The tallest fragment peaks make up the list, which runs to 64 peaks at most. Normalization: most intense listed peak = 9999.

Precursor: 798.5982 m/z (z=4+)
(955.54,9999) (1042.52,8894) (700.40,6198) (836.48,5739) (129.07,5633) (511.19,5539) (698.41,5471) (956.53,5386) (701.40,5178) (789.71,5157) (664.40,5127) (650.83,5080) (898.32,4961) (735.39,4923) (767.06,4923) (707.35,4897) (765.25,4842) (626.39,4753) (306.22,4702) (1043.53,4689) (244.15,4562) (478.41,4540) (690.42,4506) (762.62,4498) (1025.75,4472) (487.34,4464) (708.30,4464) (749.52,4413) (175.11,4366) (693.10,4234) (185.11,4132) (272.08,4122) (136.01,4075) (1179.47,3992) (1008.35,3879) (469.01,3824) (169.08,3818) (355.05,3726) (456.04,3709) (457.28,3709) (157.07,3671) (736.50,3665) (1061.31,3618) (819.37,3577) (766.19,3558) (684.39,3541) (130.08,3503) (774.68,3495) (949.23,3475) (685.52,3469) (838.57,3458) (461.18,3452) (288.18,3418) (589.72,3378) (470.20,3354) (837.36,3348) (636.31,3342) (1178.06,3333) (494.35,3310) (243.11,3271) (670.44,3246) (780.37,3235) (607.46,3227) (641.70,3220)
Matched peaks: y9 = 955.54, y10 = 1042.52, b7 = 836.48, y9 isotope = 956.53, y6 = 664.40, y7 = 735.39, y10 isotope = 1043.53, y4 = 478.41, b8++ = 487.34, y1 = 175.11, immonium Y = 136.01, y11 = 1179.47, b7 isotope = 837.36, y5 = 607.46
Likeliest peptide: EPERPVQHEES(+79.97)IEGEADHSGYAGEVGFR - almost certain, 98%
Modifications: phosphorylation on S11
Calculated monoisotopic mass: 3190.3629 Da
Precursor error: +0.2 ppm
Intensity explained: 26%
Backbone bonds with an ion: 10 of 27
Species: Mus musculus
Precursor neutral mass: 3190.364 Da
Order not fixed by the main ion series: E1-Q7, E9-D17, G20-Y21, V25-F27

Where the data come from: Sample: Mus musculus. Instrument | Orbitrap Fusion Lumos. Fragment tolerance: 0.5 m/z.